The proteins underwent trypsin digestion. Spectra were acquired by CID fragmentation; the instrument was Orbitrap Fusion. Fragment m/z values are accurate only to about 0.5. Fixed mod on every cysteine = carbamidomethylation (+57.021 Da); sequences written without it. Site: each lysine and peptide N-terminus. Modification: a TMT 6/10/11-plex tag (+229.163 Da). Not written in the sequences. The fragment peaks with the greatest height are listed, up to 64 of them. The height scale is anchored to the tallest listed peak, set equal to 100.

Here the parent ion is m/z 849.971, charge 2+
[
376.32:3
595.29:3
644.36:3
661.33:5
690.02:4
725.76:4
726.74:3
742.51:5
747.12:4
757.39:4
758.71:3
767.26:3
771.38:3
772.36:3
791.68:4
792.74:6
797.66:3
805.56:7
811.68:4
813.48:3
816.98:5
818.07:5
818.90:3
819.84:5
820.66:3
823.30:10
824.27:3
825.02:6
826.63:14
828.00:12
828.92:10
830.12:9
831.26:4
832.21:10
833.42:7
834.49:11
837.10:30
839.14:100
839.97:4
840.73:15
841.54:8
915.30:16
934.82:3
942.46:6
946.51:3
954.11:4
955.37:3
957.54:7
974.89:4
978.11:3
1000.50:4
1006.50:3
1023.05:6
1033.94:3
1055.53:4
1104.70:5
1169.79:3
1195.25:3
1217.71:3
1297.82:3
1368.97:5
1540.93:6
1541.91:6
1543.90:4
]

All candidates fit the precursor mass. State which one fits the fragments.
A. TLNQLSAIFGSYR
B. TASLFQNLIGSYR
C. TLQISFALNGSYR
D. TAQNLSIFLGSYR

Answer: D
Matched b and y ions per candidate: 5 for A, 5 for B, 3 for C and 12 for D.

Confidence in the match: very high
What each peak is:
y5: 595.29
y6 +F: 742.51
y8 +SI: 942.46
y9 +L: 1055.53
y10 +N: 1169.79
y11 +Q: 1297.82
b4: 644.36
b5 +L: 757.39
b7 +SI: 957.54
b8 +F: 1104.70
b9 +L: 1217.71
b6-H2O: 826.63
precursor-H2O++: 840.73